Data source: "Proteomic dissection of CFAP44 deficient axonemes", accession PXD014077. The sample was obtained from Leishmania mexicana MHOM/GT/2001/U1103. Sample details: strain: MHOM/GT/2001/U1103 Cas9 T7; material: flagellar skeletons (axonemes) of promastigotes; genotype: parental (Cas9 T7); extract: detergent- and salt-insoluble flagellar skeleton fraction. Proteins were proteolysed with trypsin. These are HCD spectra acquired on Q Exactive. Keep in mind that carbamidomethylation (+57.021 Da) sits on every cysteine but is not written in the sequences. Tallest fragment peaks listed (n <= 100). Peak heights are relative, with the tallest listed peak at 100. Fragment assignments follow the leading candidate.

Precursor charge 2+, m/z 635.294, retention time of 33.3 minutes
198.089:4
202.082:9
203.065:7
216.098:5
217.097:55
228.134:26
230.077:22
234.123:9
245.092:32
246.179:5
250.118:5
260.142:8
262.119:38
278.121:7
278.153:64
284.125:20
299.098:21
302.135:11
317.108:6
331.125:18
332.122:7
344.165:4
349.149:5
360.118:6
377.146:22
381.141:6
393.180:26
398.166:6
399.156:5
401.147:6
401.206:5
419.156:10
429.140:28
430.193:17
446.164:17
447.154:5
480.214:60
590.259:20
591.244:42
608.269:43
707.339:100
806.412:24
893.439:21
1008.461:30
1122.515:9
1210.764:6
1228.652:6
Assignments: int. QS-H2O = 198.09, int. ND-CO = 202.08, int. DS = 203.07, int. QS = 216.10, int. VQ = 228.13, int. ND = 230.08, a2 = 234.12, b2-NH3 = 245.09, y2-H2O = 260.14, b2 = 262.12, y2 = 278.15, int. DSV-H2O = 284.13, int. NDS-H2O = 299.10, int. DSV = 302.14, int. NDS = 317.11, int. QSD = 331.13, a3 = 349.15, b3-NH3 = 360.12, b3 = 377.15, y3 = 393.18, int. DSVV = 401.21, int. VQSD = 430.19, b4-H2O = 446.16, b4-NH3 = 447.15, y4 = 480.21, y5-H2O = 590.26, y5-NH3 = 591.24, y5 = 608.27, y6 = 707.34, y7 = 806.41, y8 = 893.44, y9 = 1008.46, y10 = 1122.52
Match: FNDSVVQSDMK - 99%
Mods: none | Monoisotopic mass: 1268.5707 Da | Bond coverage: 9 of 10 | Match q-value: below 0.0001 | Protein: Heat shock 70 kDa protein (LMXM_28_2770, E9B099) | Position in protein: 78-88 | Protein's organism: Leishmania mexicana | Neutral mass: 1268.573 Da